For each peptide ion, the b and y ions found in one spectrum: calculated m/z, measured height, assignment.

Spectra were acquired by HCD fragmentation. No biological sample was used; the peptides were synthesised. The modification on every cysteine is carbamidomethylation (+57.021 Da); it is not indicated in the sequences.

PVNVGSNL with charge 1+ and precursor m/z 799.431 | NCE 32
(197.128, 19) b2
(246.145, 4) y2
(311.171, 100) b3
(333.177, 2) y3
(390.198, 4) y4
(410.240, 26) b4
(467.261, 5) b5
(489.267, 6) y5
(554.293, 5) b6
(603.310, 6) y6
(668.336, 5) b7

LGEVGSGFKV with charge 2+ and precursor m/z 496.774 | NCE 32
(118.086, 10) y1
(171.113, 65) b2
(246.181, 33) y2
(300.155, 66) b3
(393.250, 6) y3
(399.224, 5) b4
(450.271, 12) y4
(537.303, 16) y5
(594.325, 94) y6
(693.393, 58) y7
(822.436, 27) y8
(875.462, 4) b9
(879.457, 100) y9

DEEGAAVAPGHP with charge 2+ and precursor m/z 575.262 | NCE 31
(116.071, 3) y1
(245.077, 68) b2
(253.130, 11) y2
(310.151, 9) y3
(374.119, 15) b3
(407.204, 100) y4
(431.141, 14) b4
(478.241, 65) y5
(502.178, 15) b5
(573.215, 12) b6
(577.309, 29) y6
(648.346, 38) y7
(672.284, 4) b7
(719.383, 12) y8
(743.321, 1) b8
(776.405, 30) y9
(905.448, 11) y10

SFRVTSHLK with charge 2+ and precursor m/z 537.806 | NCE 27
(147.113, 27) y1
(235.108, 2) b2
(260.197, 31) y2
(391.209, 4) b3
(397.256, 2) y3
(408.212, 100) b7++
(464.754, 59) b8++
(484.288, 2) y4
(591.325, 4) b5
(678.357, 11) b6
(684.404, 5) y6
(815.416, 75) b7
(928.500, 32) b8

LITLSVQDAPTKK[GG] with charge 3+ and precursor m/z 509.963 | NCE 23
(227.175, 31) b2
(261.156, 4) y1
(294.179, 22) y4++
(328.223, 8) b3
(329.698, 5) y5++
(387.211, 2) y6++
(389.251, 3) y2
(441.307, 4) b4
(451.241, 7) y7++
(490.298, 3) y3
(500.775, 5) y8++
(528.339, 5) b5
(544.291, 16) y9++
(587.351, 69) y4
(600.833, 9) y10++
(627.408, 3) b6
(651.357, 100) y11++
(658.388, 12) y5
(707.899, 10) y12++
(773.415, 23) y6
(870.493, 14) b8
(901.474, 10) y7
(1000.542, 2) y8
(1087.574, 6) y9